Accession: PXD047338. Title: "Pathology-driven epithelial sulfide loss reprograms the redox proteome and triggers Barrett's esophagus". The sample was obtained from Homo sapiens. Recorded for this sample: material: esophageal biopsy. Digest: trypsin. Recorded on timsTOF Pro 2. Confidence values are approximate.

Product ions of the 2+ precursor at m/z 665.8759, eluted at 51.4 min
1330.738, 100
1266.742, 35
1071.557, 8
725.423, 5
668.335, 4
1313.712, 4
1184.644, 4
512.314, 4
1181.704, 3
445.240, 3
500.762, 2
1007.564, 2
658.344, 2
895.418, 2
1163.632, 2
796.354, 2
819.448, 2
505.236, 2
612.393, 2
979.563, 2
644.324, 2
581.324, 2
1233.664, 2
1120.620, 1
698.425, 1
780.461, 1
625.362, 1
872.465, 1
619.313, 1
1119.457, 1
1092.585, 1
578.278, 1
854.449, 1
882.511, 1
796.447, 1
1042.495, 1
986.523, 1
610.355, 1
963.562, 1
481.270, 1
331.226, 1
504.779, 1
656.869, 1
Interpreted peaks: 819.45 [y7] | 512.31 [b4] | 725.42 [b6 +VN] | 872.47 [b7 +M(ox)] | 500.76 [b8++ +Q] | 1071.56 [b9 +A] | 1184.64 [b10 +L] | 854.45 [b7-H2O] | 1007.56 [b9-CH4SO] | 656.87 [precursor-H2O++] | 1330.74 [precursor]
Putative IDs:
1) LRLEVNM(ox)QALK: 90%
Mods: oxidation on M7; Chemical formula: C57H103N17O17S; Theoretical neutral mass: 1329.7439 Da; Precursor mass error: -5.0 ppm; Matched intensity: 60%; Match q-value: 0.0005; Protein: Myosin-11 (MYH11, P35749); Location: 1563-1573; Observed mass: 1329.737 Da